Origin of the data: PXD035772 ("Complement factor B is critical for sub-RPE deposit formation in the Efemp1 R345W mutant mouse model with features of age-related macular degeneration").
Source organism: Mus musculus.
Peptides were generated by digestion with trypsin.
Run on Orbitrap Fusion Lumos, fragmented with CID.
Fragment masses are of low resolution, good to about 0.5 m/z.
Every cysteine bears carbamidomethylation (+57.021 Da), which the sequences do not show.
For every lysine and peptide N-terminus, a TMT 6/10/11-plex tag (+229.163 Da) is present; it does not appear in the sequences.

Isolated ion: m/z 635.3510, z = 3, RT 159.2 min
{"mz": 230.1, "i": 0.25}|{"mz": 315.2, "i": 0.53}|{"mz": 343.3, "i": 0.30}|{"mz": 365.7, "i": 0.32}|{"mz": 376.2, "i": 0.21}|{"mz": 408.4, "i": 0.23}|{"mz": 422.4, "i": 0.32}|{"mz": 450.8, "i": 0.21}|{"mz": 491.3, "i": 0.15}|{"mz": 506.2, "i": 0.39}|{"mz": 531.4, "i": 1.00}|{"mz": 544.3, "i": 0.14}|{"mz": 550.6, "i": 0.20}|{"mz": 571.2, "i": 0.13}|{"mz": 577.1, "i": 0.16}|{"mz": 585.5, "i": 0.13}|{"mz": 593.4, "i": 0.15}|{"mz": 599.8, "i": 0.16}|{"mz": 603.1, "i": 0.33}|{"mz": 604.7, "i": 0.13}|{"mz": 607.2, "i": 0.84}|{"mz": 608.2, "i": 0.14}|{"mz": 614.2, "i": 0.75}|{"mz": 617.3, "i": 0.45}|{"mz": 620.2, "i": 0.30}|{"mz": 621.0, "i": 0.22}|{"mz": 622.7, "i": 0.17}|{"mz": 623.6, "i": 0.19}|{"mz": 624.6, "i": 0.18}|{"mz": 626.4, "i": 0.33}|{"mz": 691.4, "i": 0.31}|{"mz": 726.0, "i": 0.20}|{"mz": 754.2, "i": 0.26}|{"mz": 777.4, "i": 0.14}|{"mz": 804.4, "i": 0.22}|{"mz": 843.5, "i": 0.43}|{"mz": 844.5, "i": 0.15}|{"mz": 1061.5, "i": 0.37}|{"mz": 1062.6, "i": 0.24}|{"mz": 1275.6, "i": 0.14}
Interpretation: RAGDTIPCIFQAVAR - 0.90
Precursor mass error: +0.6 ppm; Backbone bonds with an ion: 6 of 14; Protein's organism: Mus musculus; Observed mass: 1903.031 Da; Order not shown by the fragments: R1-D4, P7-C8, Q11-R15
Annotated peaks:
- 544.3: y5
- 691.4: y6
- 804.4: y7
- 1061.5: y9
- 531.4: y9^2+
- 1275.6: y11
- 315.2: b4^2+
- 365.7: b5^2+
- 843.5: b6
- 422.4: b6^2+
- 550.6: b8^2+
- 607.2: b9^2+
- 844.5: b6 M+1
- 1062.6: y9 M+1